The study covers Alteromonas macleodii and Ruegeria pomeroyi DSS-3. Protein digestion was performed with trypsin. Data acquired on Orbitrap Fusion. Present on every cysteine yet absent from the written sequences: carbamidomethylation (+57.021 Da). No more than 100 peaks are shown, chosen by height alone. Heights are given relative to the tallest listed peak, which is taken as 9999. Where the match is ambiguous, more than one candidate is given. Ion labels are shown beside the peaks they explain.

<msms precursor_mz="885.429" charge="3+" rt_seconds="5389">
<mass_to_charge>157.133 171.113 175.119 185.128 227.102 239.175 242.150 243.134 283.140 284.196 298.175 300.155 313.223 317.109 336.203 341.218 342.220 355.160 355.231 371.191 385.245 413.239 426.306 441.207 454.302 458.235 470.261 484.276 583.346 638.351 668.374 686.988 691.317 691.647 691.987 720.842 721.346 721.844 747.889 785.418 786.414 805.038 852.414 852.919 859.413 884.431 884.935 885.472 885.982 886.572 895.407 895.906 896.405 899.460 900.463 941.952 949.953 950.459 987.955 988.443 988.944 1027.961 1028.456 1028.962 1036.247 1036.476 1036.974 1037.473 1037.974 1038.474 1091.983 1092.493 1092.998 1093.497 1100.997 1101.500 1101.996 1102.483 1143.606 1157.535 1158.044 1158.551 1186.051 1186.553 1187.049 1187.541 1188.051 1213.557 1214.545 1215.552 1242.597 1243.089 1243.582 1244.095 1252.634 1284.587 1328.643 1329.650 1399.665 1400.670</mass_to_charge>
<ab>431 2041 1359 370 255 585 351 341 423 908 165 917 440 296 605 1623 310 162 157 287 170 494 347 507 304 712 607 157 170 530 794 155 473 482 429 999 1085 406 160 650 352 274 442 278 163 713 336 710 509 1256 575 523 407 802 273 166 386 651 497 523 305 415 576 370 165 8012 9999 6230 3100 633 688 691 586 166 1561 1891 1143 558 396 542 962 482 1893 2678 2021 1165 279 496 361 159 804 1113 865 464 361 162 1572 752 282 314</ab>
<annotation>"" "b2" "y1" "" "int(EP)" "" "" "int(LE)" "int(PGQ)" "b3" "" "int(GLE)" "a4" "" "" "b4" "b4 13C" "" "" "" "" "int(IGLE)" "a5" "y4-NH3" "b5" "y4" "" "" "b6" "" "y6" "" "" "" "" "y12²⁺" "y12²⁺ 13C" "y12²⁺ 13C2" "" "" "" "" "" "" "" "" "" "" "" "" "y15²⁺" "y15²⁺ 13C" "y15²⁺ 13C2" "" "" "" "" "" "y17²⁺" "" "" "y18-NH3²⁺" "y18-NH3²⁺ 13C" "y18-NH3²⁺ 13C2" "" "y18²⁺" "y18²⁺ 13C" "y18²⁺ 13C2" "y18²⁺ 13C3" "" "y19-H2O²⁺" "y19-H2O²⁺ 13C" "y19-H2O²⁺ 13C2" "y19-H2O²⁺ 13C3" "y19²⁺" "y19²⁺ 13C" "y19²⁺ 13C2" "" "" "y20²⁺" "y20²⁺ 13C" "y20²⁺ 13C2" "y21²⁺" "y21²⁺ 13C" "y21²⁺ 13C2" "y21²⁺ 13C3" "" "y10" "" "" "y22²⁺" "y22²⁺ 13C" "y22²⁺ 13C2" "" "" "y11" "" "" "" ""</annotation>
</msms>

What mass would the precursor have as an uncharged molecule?
It comes to 2653.265 Da, via (m/z − 1.00728) × 3.

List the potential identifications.
AVIGLEPGQSFDRAPCCQPLPGER
How sure: firm, 99%
Other contenders: none close